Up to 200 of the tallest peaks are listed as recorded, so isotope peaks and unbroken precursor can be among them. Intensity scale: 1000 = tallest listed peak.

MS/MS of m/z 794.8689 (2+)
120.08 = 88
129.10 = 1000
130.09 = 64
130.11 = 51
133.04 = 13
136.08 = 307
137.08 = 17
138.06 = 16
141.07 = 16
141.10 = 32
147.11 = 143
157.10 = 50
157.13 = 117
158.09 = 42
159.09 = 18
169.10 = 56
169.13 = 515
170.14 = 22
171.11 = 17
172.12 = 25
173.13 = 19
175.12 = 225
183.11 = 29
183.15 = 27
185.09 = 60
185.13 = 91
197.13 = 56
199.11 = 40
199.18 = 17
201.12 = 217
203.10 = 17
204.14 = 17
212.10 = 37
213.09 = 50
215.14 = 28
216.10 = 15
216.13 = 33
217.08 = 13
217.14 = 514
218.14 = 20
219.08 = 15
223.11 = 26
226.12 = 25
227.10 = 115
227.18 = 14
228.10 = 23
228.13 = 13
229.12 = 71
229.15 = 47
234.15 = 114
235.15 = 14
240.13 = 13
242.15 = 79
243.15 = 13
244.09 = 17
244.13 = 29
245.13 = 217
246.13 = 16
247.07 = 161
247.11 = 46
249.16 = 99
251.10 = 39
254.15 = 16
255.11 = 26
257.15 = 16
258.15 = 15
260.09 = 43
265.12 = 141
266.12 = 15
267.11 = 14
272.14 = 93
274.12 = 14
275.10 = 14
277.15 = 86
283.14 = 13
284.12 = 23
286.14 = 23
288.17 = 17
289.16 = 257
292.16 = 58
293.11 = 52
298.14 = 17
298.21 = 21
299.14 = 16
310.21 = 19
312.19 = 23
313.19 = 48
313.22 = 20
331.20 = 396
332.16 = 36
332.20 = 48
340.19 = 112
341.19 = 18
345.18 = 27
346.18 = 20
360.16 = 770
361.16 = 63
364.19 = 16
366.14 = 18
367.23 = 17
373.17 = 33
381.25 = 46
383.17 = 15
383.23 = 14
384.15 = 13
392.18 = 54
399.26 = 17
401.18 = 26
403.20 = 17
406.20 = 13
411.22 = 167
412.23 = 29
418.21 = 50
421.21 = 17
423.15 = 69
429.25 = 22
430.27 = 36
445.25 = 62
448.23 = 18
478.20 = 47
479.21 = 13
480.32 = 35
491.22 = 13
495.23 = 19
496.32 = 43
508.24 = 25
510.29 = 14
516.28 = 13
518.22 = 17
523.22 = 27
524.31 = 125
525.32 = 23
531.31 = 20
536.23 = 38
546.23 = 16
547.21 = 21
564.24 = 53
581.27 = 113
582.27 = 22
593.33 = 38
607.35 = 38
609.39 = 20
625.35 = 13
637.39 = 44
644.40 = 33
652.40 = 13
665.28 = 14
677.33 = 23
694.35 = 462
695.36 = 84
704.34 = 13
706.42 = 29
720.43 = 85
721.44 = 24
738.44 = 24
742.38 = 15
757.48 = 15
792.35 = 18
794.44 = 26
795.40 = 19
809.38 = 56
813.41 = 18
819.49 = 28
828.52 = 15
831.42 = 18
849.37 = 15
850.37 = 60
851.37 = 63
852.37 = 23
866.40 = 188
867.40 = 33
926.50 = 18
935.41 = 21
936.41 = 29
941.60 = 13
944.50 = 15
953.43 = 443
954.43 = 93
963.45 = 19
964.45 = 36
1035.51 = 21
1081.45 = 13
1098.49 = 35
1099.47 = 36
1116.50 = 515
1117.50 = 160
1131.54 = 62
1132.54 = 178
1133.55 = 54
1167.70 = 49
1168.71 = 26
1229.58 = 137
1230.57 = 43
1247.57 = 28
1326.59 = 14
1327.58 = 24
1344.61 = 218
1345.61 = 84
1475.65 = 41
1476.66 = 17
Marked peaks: 360.16 b3, 1116.50 y9, 217.14 a2, 694.35 y5, 953.43 y8, 136.08 imm. Y, 289.16 y2, 175.12 y1, 1344.61 y11, 245.13 b2, 201.12 internal DI-CO, 866.40 y7, 247.07 internal MD, 1117.50 y9 13C, 265.12 internal YE-CO, 1229.58 y10, 581.27 y4, 249.16 internal IY-CO, 954.43 y8 13C, 272.14 y2-NH3, 277.15 internal IY, 695.36 y5 13C, 1345.61 y11 13C, 229.12 internal DI, 423.15 internal YSGD, 361.16 b3 13C, 809.38 y6, 392.18 internal DIY, 564.24 y4-NH3, 293.11 internal YE, 418.21 y3, 260.09 internal SGD, 158.09 y1-NH3, 1475.65 y12, 251.10 internal YS, 1099.47 y9-NH3, 332.16 a3, 1098.49 y9-H2O, 373.17 internal SGDI, 867.40 y7 13C, 936.41 y8-NH3, 523.22 internal MDIY, 223.11 internal YS-CO, 401.18 y3-NH3, 1327.58 y11-NH3, 677.33 y5-NH3, 286.14 internal GDI, 582.27 y4 13C, 935.41 y8-H2O, 218.14 a2 13C, 346.18 internal IYS-H2O, 792.35 y6-NH3, 1476.66 y12 13C, 421.21 internal IYSG, 137.08 imm. Y 13C, 244.09 internal EN, 364.19 internal IYS, 849.37 y7-NH3, 266.12 internal YE-CO 13C, 219.08 internal MD-CO, 216.10 internal EN-CO, 275.10 internal YE-H2O, 1326.59 y11-H2O, 406.20 internal IYE, 479.21 internal DIYS
ID: IMDIYSGDIYENR
Assignment confidence: 99%
Runners-up: n/a
Error: -0.4 ppm
Share of listed intensity explained: 51%
Bond coverage: 12 of 12
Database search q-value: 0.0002
From protein: Uncharacterized protein (TDE_0252, Q73R40)
Order not shown by the fragments: none

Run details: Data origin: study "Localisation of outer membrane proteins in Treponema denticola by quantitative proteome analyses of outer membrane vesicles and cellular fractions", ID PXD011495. The sample originates from Treponema denticola ATCC 35405. Proteolytic enzyme: trypsin. These spectra were measured on Q Exactive.